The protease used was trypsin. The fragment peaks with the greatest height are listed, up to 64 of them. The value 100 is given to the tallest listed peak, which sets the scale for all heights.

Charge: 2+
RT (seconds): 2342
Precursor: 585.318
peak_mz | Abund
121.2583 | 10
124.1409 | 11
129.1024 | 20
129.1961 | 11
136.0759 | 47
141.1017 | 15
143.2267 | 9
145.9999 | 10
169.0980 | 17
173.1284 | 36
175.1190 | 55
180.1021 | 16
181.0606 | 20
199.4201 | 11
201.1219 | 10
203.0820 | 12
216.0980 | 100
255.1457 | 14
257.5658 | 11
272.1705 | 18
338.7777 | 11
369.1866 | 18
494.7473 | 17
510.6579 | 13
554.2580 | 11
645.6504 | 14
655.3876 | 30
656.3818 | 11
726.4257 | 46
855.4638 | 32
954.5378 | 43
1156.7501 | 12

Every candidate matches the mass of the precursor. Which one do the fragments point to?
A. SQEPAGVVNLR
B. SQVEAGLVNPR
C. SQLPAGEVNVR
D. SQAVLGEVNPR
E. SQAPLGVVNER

It is B, SQVEAGLVNPR. b and y ion matches: 3 for A, 7 for B, 3 for C, 4 for D and 3 for E.

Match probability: 99%
Labelled peaks: 216.0980 -> b2; 175.1190 -> y1; 726.4257 -> y7; 954.5378 -> y9; 855.4638 -> y8; 655.3876 -> y6; 369.1866 -> y3-17; 272.1705 -> y2; 255.1457 -> y2-17; 554.2580 -> b6-18